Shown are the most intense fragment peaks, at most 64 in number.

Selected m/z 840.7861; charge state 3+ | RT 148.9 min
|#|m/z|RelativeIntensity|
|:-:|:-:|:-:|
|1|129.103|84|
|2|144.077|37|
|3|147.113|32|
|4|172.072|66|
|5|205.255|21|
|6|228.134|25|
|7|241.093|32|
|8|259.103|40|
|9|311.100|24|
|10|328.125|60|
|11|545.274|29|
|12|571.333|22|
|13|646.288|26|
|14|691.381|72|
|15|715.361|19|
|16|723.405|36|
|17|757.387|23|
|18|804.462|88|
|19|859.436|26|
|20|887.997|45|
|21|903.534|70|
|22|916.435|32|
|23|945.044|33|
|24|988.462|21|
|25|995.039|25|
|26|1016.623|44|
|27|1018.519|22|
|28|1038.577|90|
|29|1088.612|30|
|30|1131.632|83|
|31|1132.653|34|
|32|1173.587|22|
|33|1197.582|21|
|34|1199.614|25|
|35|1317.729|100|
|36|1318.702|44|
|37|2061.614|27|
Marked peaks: {"y_1": 147.113, "y_6": 691.381, "y_7": 804.462, "y_8": 903.534, "y_9": 1016.623, "y_10": 1131.632, "y_11": 1317.729, "y_12++": 723.405, "y_15++": 887.997, "y_17++": 995.039, "y_18++": 1038.577, "b_2": 172.072, "b_3": 259.103, "b_9": 859.436, "y_1-H2O": 129.103, "b_3-H2O": 241.093, "b_4-H2O": 328.125, "a_2": 144.077}
Peptide: NGSSVSTILDTKWDIVLSNMLVK
Assignment confidence: very strong, 99%
PTMs: none
Chemical formula: C111H186N28O36S
Calculated monoisotopic mass: 2519.3305 Da
Mass error: +2.4 ppm
Matched intensity: 67%
Backbone bonds with an ion: 14 of 22
Precursor neutral mass: 2519.336 Da
Order not fixed by the main ion series: N1-G2, S4-V5, T7-I8, D10-T11, S18-V22

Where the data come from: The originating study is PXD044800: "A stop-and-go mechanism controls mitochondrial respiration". Biological source: Saccharomyces cerevisiae. Mitochondria solubilised in digitonin for blue-native PAGE slices, or in Laemmli buffer for SDS-PAGE sections; in-gel tryptic digestion; nano-LC C18 reversed phase; Orbitrap Exploris 480, positive mode, data-dependent HCD MS/MS, label-free. Sample details: material: mitochondria. The protease here was trypsin. The mass spectrometer used for acquisition was Orbitrap Exploris 480.